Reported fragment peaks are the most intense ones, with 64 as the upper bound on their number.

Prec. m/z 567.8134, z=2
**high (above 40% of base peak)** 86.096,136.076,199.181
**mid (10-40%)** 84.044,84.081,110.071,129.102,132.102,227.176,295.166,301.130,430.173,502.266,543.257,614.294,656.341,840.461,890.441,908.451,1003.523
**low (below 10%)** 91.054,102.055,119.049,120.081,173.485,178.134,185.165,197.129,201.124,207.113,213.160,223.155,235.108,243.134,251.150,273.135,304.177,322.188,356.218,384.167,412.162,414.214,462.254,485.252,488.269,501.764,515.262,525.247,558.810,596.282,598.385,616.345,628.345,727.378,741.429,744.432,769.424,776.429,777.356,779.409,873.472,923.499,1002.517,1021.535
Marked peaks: 84.04 [imm(E-H2O)] | 86.10 [imm(L/I)] | 102.06 [imm(E)] | 110.07 [imm(H)] | 132.10 [y1] | 136.08 [imm(Y)] | 199.18 [a2] | 207.11 [int. AY-CO] | 223.16 [int. HI-CO] | 227.18 [b2] | 235.11 [int. AY] | 243.13 [int. LE] | 251.15 [int. HI] | 273.14 [int. YH-CO] | 295.17 [y2] | 301.13 [int. YH] | 322.19 [int. HIA] | 356.22 [b3] | 412.16 [int. EYH-H2O] | 414.21 [int. YHI] | 430.17 [int. EYH] | 485.25 [int. YHIA] | 502.27 [b8++] | 543.26 [int. LEYH] | 558.81 [precursor-H2O++] | 616.35 [y5] | 628.35 [a5] | 656.34 [b5] | 741.43 [a6] | 769.42 [b6] | 779.41 [y6] | 840.46 [b7] | 890.44 [y7-H2O] | 908.45 [y7] | 1003.52 [b8] | 1021.54 [y8]
Top candidate: LLEYHIAYL
Estimated probability: 99%
Runners-up: nothing close
Molecular formula: C56H83N11O14
Calculated mass: 1133.6121 Da
Mass error: +0.1 ppm
Matched intensity: 80%
Bond coverage: 8 of 8
Organism: Homo sapiens
Stretches of unproven order: none

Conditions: The origin of the sample is Homo sapiens. Sample conditions: run type: fraction series; strain: SK-N-MC expressing HLA-A*02:01; material: cells; health: Ewing sarcoma; treatment: interferon gamma; dose: 100 IU/mL; time: 24 h; extract: HLA class I peptides (bb7.2 immunoprecipitation); fraction: 10. Keep in mind that nobody digested this sample with a protease before measuring it. The spectra come from Orbitrap Fusion, and fragmentation was by HCD.